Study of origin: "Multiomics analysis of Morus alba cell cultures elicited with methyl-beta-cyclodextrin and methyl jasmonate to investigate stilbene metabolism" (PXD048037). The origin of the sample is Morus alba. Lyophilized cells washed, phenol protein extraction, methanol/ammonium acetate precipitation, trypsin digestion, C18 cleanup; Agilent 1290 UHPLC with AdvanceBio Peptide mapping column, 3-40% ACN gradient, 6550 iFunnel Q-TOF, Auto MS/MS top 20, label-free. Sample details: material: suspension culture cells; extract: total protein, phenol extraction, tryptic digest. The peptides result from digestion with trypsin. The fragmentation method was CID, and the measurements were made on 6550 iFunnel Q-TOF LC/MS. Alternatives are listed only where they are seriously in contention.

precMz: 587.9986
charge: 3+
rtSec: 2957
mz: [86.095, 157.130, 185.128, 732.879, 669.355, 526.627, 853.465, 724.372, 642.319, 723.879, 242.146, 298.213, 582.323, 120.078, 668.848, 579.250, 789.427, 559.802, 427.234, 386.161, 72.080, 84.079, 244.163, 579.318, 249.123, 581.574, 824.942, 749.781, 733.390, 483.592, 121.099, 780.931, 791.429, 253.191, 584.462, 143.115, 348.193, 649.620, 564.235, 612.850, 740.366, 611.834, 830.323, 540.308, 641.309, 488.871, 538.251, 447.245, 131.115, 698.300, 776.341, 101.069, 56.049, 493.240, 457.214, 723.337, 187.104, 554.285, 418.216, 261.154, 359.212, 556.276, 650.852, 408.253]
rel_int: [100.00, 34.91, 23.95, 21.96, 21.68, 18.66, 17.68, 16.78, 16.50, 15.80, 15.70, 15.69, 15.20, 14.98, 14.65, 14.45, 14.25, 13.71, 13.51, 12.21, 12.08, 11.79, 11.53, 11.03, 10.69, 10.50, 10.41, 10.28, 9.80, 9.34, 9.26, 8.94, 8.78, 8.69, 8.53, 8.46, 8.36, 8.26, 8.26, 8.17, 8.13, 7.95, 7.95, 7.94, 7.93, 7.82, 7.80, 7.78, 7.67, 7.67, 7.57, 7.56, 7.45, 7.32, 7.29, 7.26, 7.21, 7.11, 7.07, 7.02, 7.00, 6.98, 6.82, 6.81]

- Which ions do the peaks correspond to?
  72.080 imm. V, 86.095 imm. L/I, 101.069 imm. Q, 185.128 b_2, 298.213 b_3, 408.253 b_4-H2O, 427.234 y_8^2+, 540.308 b_5, 554.285 y_5, 579.318 b_6-H2O, 582.323 precursor-NH3^3+, 611.834 y_13^2+, 641.309 y_6, 668.848 y_14^2+, 669.355 y_14^2+ iso1, 723.879 y_15-H2O^2+, 724.372 y_15-NH3^2+, 732.879 y_15^2+, 740.366 y_7, 780.931 y_16-NH3^2+, 789.427 y_16^2+, 824.942 y_17^2+, 853.465 y_8

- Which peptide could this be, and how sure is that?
  * LAIQNGAAGIIVSNHGAR (99%)

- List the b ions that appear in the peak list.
  b2, b3 and b5.

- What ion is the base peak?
  The annotation at m/z 86.095 is imm. L/I, which stands for the immonium ion of leucine or isoleucine.